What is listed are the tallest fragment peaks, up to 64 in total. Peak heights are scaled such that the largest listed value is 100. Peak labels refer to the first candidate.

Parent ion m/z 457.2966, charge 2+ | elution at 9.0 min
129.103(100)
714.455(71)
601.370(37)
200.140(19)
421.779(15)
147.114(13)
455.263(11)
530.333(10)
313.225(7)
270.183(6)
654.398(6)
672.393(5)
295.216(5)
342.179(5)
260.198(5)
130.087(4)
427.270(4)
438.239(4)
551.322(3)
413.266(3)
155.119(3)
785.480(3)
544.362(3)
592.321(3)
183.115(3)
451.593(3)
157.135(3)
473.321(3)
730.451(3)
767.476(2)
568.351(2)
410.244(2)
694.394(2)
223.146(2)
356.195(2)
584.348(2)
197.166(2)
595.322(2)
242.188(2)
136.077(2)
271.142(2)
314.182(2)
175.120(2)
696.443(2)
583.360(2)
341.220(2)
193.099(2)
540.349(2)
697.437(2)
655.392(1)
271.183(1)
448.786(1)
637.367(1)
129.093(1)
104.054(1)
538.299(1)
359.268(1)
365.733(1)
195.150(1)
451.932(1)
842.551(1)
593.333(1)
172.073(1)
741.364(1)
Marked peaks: y1 = 147.114, y2 = 260.198, y3 = 359.268, y5 = 530.333, y6 = 601.370, y7 = 714.455, y8 = 842.551, y8++ = 421.779, b2 = 200.140, b3 = 313.225, b7 = 654.398, b8 = 767.476, y1-H2O = 129.103, y1-NH3 = 130.087, y2-H2O = 242.188, y6-NH3 = 584.348, y8-NH3++ = 413.266, b2-NH3 = 183.115, b3-H2O = 295.216, b6-NH3 = 538.299, b7-NH3 = 637.367, p-NH3++ = 448.786, internal-GN = 172.073, internal-GNV = 271.142, internal-AGNV = 342.179, internal-LAGN = 356.195
Putative peptide: AKLAGNVIK
Confidence: secure, 99%
Share of listed intensity explained: 77%
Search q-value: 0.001
Source protein: Phenylalanine--tRNA ligase beta subunit (pheT, A0A4V0YR52)
Residues: 272-280
Neutral mass: 912.579 Da

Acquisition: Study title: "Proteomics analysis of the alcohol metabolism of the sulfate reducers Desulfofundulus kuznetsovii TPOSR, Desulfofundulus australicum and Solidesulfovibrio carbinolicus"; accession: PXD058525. The sample: material: cells; genotype: wild type; treatment: electron donor: ethanol; dose: 20 mM; medium: sulfate basal medium with cobalt and vitamin B12; time: mid-exponential phase. The proteins underwent trypsin digestion. The peptide ions were fragmented by HCD; the mass spectrometer was Orbitrap Exploris 480.